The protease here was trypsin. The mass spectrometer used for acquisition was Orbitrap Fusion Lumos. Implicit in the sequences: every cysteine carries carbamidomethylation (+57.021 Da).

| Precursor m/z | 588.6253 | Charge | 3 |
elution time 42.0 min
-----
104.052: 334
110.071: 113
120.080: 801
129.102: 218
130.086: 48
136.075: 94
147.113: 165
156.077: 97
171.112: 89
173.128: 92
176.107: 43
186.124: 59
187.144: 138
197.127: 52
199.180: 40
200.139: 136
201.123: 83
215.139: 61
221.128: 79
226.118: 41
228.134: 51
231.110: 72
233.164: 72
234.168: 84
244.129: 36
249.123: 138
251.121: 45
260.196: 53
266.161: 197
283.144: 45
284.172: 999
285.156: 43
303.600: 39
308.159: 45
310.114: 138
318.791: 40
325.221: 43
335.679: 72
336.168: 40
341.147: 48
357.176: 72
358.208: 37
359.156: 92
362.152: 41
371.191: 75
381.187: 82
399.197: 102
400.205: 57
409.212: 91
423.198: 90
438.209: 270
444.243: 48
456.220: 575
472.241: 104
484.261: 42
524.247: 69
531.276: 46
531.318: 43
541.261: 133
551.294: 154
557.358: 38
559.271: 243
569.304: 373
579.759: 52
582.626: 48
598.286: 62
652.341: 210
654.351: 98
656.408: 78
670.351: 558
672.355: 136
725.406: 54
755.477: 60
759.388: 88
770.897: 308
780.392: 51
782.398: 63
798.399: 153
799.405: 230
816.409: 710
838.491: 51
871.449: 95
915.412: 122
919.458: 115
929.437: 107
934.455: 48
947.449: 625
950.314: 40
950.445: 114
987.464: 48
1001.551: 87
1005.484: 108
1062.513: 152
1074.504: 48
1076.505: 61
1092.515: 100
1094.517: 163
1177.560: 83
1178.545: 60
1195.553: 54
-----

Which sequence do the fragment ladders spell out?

The precursor sits at m/z 588.6253 with charge 3+, so the neutral mass is 1762.854 Da.

y ladder, read from the C-terminal end, beginning with water plus a proton (19.018):
y1 147.113: +128.095 = K
y2 284.172: +137.059 = H
y3 399.197: +115.025 = possibly D
y4 456.220: +57.023 = G
y5 569.304: +113.084 = L/I
y6 670.351: +101.047 = T
y? 1005.484: +335.133 = a stretch of undetermined residues
y? 1092.515: +87.031 = S
Taking the last y ion from MH+ leaves 671.35 = a stretch of undetermined residues

The b-ion series, read from the N-terminus, with a start of 1.007 (one proton):
b2 244.129: +243.122 = perhaps D + K, or R + S (order unknown)
b3 359.156: +115.027 = D
b4 472.241: +113.085 = L/I
b5 559.271: +87.030 = S
b6 672.355: +113.084 = L/I
b7 759.388: +87.033 = S
b8 816.409: +57.021 = G
b9 947.449: +131.040 = M
b10 1094.517: +147.068 = F

Together the steps give [243.122 Da]DLSLSGMFTLG[115.025 Da]HK, with each open stretch written as its mass. Each L may be isoleucine.

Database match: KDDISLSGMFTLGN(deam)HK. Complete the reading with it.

Gap 243.122 -> KD (243.122)
Gap 115.025 -> N(deam) (115.027)
Total: 1762.856 Da calculated, 1762.854 Da from the precursor.

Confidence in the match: 0.99
Labelled peaks:
- 284.172: y2
- 120.080: imm F
- 816.409: b8
- 947.449: b9
- 456.220: y4
- 670.351: y6
- 569.304: y5
- 104.052: imm M
- 438.209: y4-H2O
- 559.271: b5
- 799.405: y7-H2O
- 129.102: y1-H2O
- 652.341: y6-H2O
- 266.161: y2-H2O
- 147.113: y1
- 1094.517: b10
- 798.399: b8-H2O
- 310.114: internal GN(deam)H
- 187.144: internal TL-CO
- 249.123: internal FT
- 672.355: b6
- 541.261: b5-H2O
- 919.458: a9
- 110.071: imm H
- 1005.484: y9
- 929.437: b9-H2O
- 472.241: b4
- 399.197: y3
- 1092.515: y10
- 654.351: b6-H2O
- 173.128: internal IS-CO
- 359.156: b3
- 409.212: y7++
- 423.198: internal LGN(deam)H
- 171.112: internal LG
- 759.388: b7
- 1177.560: b11-H2O
- 201.123: internal IS
- 381.187: y3-H2O
- 221.128: internal FT-CO
- 371.191: b7-H2O++
- 335.679: y6++
- 598.286: b11++
- 215.139: internal TL
- 1076.505: b10-H2O
- 1178.545: b11-NH3
- 400.205: y7-H2O++
- 197.127: internal TL-H2O
- 444.243: a4
- 341.147: b3-H2O
- 130.086: y1-NH3
- 582.626: p-H2O+++
- 987.464: y9-H2O
- 1074.504: y10-H2O
- 531.276: a5
- 285.156: y5++
- 226.118: b2-H2O
- 244.129: b2